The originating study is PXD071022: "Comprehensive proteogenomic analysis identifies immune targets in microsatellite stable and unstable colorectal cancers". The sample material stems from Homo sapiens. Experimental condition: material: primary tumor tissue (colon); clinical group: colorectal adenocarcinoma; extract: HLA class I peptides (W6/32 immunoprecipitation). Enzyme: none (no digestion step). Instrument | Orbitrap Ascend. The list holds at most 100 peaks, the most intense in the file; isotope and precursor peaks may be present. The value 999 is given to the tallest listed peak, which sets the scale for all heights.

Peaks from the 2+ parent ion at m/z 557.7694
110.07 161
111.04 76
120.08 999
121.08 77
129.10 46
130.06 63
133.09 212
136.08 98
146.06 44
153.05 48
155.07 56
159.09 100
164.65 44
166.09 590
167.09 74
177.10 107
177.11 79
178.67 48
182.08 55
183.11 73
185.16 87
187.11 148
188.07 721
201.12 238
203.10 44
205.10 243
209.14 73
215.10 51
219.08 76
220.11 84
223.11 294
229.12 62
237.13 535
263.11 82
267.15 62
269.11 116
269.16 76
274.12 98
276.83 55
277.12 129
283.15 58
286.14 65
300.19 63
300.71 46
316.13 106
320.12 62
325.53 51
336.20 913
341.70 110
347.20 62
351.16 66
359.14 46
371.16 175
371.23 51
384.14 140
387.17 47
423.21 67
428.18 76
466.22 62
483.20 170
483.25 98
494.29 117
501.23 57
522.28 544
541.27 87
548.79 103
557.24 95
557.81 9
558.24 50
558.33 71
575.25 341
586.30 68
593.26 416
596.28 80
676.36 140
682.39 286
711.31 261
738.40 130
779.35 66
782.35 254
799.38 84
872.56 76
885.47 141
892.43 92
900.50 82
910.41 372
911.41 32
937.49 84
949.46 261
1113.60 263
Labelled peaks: y1 = 166.09 | y2 = 223.11 | y6 = 593.26 | b2 = 237.13 | b3 = 336.20 | b4 = 522.28 | b6 = 676.36 | b8 = 892.43 | b9 = 949.46 | y3-H2O = 320.12 | y6-H2O = 575.25 | b9-H2O 2+ = 466.22 | a2 = 209.14 | a4 = 494.29 | internal-PGTD = 371.16 | internal-HVW = 423.21 | internal-PGTDG = 428.18 | Imm-H = 110.07 | Imm-F = 120.08 | Imm-W = 159.09 | Imm-F 13C = 121.08 | y1 13C = 167.09
Potential peptides:
1. VHVWPGTDGF, very high, 99%
Mods: none; Chemical formula: C53H71N13O14; Calculated monoisotopic mass: 1113.5243 Da; Precursor error: -0.1 ppm; Backbone bonds with an ion: 6 of 9; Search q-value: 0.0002; Neutral mass: 1113.524 Da; Order not fixed by the main ion series: V1-H2, P5-G6, T7-D8
Probable co-eluting peptide: MHDVLDAQW/2 at m/z 557.75, with y1 = 205.10 | b2 = 269.11 | b3 = 384.14 | b4 = 483.20 | b5 = 596.28 | b6 = 711.31 | b7 = 782.35 | b8 = 910.41